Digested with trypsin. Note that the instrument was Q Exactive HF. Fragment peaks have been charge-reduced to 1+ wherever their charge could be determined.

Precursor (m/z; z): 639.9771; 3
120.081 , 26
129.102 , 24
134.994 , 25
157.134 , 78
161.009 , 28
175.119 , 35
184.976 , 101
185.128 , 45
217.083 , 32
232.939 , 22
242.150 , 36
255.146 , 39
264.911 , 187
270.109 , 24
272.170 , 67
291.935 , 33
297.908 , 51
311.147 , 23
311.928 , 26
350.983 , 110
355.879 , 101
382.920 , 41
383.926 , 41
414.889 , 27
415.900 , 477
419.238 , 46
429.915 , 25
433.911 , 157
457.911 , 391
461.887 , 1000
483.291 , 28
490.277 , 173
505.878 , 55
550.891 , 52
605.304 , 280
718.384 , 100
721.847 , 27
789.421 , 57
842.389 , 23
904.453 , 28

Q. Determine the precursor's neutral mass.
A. In daltons, 1916.909, from (m/z − 1.00728) × 3.

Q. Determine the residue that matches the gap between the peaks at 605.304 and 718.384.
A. Measured gap 113.080 versus residue mass 113.084: a match to leucine or isoleucine (L/I).

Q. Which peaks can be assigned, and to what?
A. 605.304: y5, 490.277: y4, 718.384: y6, 157.134: a2, 272.170: y2, 789.421: y7, 419.238: y3, 185.128: b2, 255.146: y2-NH3, 242.150: b3, 175.119: y1, 904.453: y8, 483.291: b5, 120.081: immonium F, 842.389: b8

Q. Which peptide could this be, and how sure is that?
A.
* ALGLQDEDATDALDAFPR, secure, 99%

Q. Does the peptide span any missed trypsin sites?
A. No.

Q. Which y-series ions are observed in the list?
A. y1, y2, y3, y4, y5, y6, y7 and y8.